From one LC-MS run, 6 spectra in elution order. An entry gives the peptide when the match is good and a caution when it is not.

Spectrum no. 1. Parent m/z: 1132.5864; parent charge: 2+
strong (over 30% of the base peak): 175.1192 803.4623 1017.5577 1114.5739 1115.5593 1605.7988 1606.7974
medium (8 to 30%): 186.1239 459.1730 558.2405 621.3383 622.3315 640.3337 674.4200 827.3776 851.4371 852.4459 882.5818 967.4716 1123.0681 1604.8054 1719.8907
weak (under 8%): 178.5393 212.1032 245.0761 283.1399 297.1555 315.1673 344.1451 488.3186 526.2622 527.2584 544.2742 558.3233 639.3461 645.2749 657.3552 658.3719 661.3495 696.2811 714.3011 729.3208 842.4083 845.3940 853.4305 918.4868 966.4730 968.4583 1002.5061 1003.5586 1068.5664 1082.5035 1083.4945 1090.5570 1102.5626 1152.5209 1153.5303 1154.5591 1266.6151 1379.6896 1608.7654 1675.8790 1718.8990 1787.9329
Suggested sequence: QTEGKIPELLADDSVNFQTR isolated at M+3, moderate
Annotation:
175.12  y1+
212.10  b2-H2O+
526.26  b5-H2O+
544.27  b5+
639.35  b6-H2O+
640.33  b6-NH3+
657.36  b6+
851.44  y7+
852.45  y7+ iso1
966.47  y8+
967.47  y8+ iso1
1152.52  y10+
1153.53  y10+ iso1
1604.81  y14+
1605.80  y14+ iso1
1606.80  y14+ iso2

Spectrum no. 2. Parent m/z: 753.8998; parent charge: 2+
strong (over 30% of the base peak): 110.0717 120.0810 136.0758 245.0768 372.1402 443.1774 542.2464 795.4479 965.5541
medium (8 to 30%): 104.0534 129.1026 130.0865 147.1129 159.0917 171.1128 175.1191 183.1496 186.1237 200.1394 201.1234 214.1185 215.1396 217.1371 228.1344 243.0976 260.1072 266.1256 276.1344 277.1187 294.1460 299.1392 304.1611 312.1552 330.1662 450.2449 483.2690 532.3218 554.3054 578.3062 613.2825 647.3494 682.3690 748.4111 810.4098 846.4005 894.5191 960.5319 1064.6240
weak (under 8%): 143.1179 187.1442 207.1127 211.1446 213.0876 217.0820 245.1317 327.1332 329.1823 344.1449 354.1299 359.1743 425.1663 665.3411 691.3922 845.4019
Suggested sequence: [Formyl]-VDEAVAVLQAHQAK, high
Chemical formula: C65H107N19O22
Residues whose order the peaks leave open: V1-D2, H11-A13
Annotation:
110.07  immonium H
129.10  y1-H2O+
130.09  y1-NH3+
143.12  int AV-CO
147.11  y1+
171.11  int AV
200.14  y2-H2O+
201.12  y2-NH3+
217.08  int DE-CO
243.10  b2+
245.08  int DE
266.13  int HQ
329.18  y3-NH3+
344.14  a3+
354.13  b3-H2O+
372.14  b3+
425.17  b4-H2O+
443.18  b4+
450.24  int LQAH
483.27  y4+
542.25  b5+
554.31  y5+
613.28  b6+
665.34  y6-NH3+
682.37  y6+
795.45  y7+
894.52  y8+
965.55  y9+
1064.62  y10+

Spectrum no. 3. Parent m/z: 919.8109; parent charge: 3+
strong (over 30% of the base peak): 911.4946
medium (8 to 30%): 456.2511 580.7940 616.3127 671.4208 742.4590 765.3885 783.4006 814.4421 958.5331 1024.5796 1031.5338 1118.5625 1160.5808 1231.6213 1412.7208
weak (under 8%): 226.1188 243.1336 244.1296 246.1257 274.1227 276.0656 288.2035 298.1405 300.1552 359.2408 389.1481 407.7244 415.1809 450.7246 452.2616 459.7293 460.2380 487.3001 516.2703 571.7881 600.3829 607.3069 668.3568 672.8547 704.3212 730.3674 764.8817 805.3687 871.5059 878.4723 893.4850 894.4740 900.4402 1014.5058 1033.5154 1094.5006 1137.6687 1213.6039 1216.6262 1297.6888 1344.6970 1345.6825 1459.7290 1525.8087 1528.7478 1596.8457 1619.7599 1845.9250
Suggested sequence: KDGSASGTTLLEALDC[Carbamidomethyl]ILPPTRPTDK isolated at M+1, high
Chemical formula: C117H198N32O42S
Residues whose order the peaks leave open: K1-D2, G3-T8, P20-R22, P23-K26
Annotation:
226.12  b2-H2O+
243.13  int LE
244.13  b2+
246.13  int C[Carbamidomethyl]I-CO
274.12  int C[Carbamidomethyl]I
276.07  int DC[Carbamidomethyl]
300.16  int ALD
389.15  int LDC[Carbamidomethyl]
407.72  y7++
450.72  b10-H2O++
452.26  int PPTR
456.25  y8++
459.73  b10++
460.24  y4+
516.27  b11++
571.79  b12-H2O++
580.79  b12++
607.31  b13-H2O++
616.31  b13++
672.85  b14++
704.32  b8+
730.37  b15++
805.37  b9+
814.44  y7+
893.49  y8-H2O+
894.47  y8-NH3+
900.44  b10-H2O+
911.49  y8+
1014.51  b11-NH3+
1024.58  y9+
1031.53  b11+
1137.67  y10+
1160.58  b12+
1213.60  b13-H2O+
1231.62  b13+
1297.69  y11+
1344.70  b14+
1412.72  y12+
1459.73  b15+
1525.81  y13+
1596.85  y14+
1619.76  b16+
1845.93  b18+

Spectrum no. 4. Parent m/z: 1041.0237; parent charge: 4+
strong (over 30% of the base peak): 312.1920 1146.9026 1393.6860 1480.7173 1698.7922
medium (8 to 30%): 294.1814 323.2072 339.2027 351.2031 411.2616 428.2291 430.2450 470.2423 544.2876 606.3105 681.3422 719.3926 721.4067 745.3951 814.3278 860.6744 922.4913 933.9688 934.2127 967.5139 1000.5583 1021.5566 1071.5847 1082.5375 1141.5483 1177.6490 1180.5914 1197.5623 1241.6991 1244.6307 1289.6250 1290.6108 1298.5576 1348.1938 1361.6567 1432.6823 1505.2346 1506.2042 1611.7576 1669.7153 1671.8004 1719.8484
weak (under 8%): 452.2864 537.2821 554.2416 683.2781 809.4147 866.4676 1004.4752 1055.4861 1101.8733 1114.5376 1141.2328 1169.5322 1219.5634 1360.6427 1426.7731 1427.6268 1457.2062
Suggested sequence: LAWGPPVPPMSLGGEGDRPSLTLYSC[Carbamidomethyl]GGEGVVLQHNPWK isolated at M+2, high
Chemical formula: C187H284N50O54S2
Residues whose order the peaks leave open: L1-G4, P5-V7, P9-L12, G13-E29, G30-V31, P37-K39
Annotation:
294.18  int PPV
351.20  int GPPV
428.23  b4+
430.25  y3+
544.29  y4+
681.34  y5+
721.41  b7+
809.41  y6+
922.49  y7+
1021.56  y8+
1114.54  y31+++
1146.90  y32+++
1177.65  y10+
1244.63  y35+++
1361.66  b26-NH3++
1457.21  y27++
1505.23  y28-NH3++
1719.85  y32++

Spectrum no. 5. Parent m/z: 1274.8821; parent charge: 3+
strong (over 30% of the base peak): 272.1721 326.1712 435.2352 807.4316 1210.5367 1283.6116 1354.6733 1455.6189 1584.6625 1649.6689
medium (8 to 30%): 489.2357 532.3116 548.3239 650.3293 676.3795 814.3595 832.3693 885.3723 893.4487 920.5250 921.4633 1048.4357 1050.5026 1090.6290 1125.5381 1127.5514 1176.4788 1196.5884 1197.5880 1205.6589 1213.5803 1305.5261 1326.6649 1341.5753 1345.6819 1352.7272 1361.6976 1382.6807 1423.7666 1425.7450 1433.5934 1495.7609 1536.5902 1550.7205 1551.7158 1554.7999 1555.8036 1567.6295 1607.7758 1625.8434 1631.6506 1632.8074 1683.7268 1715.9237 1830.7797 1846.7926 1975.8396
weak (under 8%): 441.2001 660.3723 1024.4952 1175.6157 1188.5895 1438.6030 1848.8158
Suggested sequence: IEDNEFHYQEQTDPVEYVENMC[Carbamidomethyl]ENMQLYPR isolated at M+2, very high
Chemical formula: C164H238N42O58S3
Residues whose order the peaks leave open: I1-H7, Q9-E10, T12-D13, P14-V15, N24-M25, P29-R30
Annotation:
272.17  y2+
326.17  int PVE
435.24  y3+
441.20  int DPVE
489.24  int PVEY
548.32  y4+
676.38  y5+
885.37  b7+
921.46  y7+
1048.44  b8+
1050.50  y8+
1210.54  y9+
1305.53  b10+
1341.58  y10+
1433.59  b11+
1438.60  y11-NH3+
1455.62  y11+
1567.63  y12-NH3+
1584.66  y12+
1631.65  b13-H2O+
1649.67  b13+
1683.73  y13+
1846.79  y14+
1975.84  y15+

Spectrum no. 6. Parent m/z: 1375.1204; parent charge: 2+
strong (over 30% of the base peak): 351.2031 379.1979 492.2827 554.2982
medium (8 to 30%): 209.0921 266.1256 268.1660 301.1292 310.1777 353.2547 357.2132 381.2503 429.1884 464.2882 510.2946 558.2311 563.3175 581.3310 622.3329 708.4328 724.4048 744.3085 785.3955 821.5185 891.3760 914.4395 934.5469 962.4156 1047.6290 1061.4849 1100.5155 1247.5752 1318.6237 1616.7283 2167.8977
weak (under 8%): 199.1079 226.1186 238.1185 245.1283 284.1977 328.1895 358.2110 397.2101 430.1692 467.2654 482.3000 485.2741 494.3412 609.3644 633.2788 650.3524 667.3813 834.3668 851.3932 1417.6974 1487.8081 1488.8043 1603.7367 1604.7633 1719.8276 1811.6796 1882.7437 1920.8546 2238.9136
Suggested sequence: EPGLLASC[Carbamidomethyl]SDDGEVAFWEYHQPAGL isolated at M+1, very high
Chemical formula: C122H174N30O41S
Residues whose order the peaks leave open: E1-L4, S7-C8, S9-D11, G12-E13, P22-L25
Annotation:
199.11  a2+
209.09  b2-H2O+
226.12  int PAG
268.17  int PGL
284.20  int GLL
357.21  y4+
379.20  b4-H2O+
381.25  int PGLL
397.21  b4+
429.19  int YHQ
482.30  a5+
485.27  y5+
492.28  b5-H2O+
510.29  b5+
558.23  int EYHQ
563.32  b6-H2O+
581.33  b6+
622.33  y6+
650.35  b7-H2O+
785.40  y7+
851.39  y15-NH3++
914.44  y8+
1100.52  y9+
1247.58  y10+
1318.62  y11+
1417.70  y12+
1603.74  y14+
1920.85  y17+
2167.90  y19+
2238.91  y20+

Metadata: Sample: Mus musculus. The sample: genotype: wild type. Digestion of the proteins employed trypsin. The peptide ions were fragmented by HCD.